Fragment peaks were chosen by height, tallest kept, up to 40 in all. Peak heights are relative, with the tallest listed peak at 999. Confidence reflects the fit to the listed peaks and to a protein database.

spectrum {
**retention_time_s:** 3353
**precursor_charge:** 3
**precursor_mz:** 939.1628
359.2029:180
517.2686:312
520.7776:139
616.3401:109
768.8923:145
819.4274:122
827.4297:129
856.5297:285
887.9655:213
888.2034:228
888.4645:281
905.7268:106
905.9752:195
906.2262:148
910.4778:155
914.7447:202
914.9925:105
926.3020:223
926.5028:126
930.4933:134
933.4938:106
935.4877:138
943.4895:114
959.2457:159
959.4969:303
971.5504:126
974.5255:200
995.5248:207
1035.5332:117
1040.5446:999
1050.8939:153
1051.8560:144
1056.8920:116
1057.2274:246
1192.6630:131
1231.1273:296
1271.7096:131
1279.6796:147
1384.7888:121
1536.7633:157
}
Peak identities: {"y10": 1040.54, "y5": 517.27, "b17²⁺": 888.46, "y3": 359.20, "y15": 1536.76, "y18²⁺": 910.48, "b12": 1279.68, "y15²⁺": 768.89, "y10²⁺": 520.78, "b11": 1192.66, "y9": 943.49, "y6": 616.34, "prec-NH3³⁺": 933.49}
Candidate sequences: {"AALQQKENLPVSPDGNLPQQAVSAPSR": "90%"}
Modifications: none
Elemental formula: C120H199N37O41
Calculated mass: 2814.4624 Da
Mass error: +1.5 ppm
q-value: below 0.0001
Observed mass: 2814.467 Da
Residues the ladder does not order: A1-L9, P10-V11, P13-L17, Q19-A21, S23-A24, P25-R27

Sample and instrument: Sample from Mus musculus. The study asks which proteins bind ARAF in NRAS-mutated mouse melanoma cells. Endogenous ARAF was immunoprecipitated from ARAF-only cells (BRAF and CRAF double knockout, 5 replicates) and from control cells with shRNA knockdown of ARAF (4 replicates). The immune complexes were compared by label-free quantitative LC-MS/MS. Sample conditions: strain: NRAS-mutated mouse melanoma cells; material: cultured melanoma cells; medium: HAM F-12 with 10% fetal bovine serum; extract: anti-ARAF immunoprecipitation, on-bead tryptic digest. Proteolysis was carried out with trypsin. Note that the data were acquired on Q Exactive HF-X with HCD fragmentation.